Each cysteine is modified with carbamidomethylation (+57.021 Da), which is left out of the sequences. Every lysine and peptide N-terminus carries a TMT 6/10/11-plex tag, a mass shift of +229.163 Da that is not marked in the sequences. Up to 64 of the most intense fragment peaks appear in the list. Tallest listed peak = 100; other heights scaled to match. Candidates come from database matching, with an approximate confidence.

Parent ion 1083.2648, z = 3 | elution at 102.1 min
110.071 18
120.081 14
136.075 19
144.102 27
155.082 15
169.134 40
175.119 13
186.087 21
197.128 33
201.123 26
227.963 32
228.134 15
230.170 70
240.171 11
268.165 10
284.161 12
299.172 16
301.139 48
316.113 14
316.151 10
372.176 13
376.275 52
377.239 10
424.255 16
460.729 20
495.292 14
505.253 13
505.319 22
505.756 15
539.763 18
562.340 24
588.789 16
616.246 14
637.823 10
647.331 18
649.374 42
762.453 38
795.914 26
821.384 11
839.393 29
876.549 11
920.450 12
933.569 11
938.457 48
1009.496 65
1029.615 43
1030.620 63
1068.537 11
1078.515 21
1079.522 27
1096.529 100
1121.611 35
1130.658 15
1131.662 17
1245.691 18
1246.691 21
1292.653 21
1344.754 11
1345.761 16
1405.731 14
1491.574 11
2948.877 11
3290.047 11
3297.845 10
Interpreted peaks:
- y1+ +K, 376.275
- y2+ +E, 505.319
- y3+ +G, 562.340
- y4+ +S, 649.374
- y5+ +L, 762.453
- y8+ +PGI, 1029.615
- y9+ +T, 1130.658
- y10+ +D, 1245.691
- y11+ +V, 1344.754
- b1+ +F, 377.239
- b5+, 839.393
- b6+ +V, 938.457
- b7+ +A, 1009.496
- b8+ +S, 1096.529
- b10+ +PV, 1292.653
- b11+ +L, 1405.731
- b5-H2O+, 821.384
- b6-H2O+, 920.450
- b8-H2O+, 1078.515
- a8+, 1068.537
- int(PG), 155.082
- int(PV-CO), 169.134
- int(NA), 186.087
- int(PV), 197.128
- int(IS), 201.123
- int(LN), 228.134
- int(PGI), 268.165
- int(SPV), 284.161
- int(LNA), 299.172
- int(VDT), 316.151
- int(PVLN), 424.255
- int(PVLNA), 495.292
- Imm-F, 120.081
- whole tag, 230.170
- b8-H2O+ iso1, 1079.522
- y9+ iso1, 1131.662
- y10+ iso1, 1246.691
- y11+ iso1, 1345.761
Leading candidate: FQCSSVASPVLNAISIVDTPGILSGEK
Probability correct: 0.99
Mods: only the fixed ones
Theoretical neutral mass: 3246.7576 Da
Precursor error: +4.6 ppm
Bond coverage: 16 of 26
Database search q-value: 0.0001
Observed mass: 3246.773 Da
Order taken from the database: Q2-S5, P9-V10, N12-I16, P20-I22

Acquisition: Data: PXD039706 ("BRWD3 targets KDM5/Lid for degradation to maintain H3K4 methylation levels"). Taxon: Drosophila melanogaster. Sample conditions: material: embryos; time: 18-24 h after egg laying; extract: anti-HA immunoprecipitation; mixed conditions: BRWD3-HA IP and Oregon-R control IP, 3 replicates each. Proteins were proteolysed with trypsin. Mass spectrometer Orbitrap Fusion, fragmentation HCD.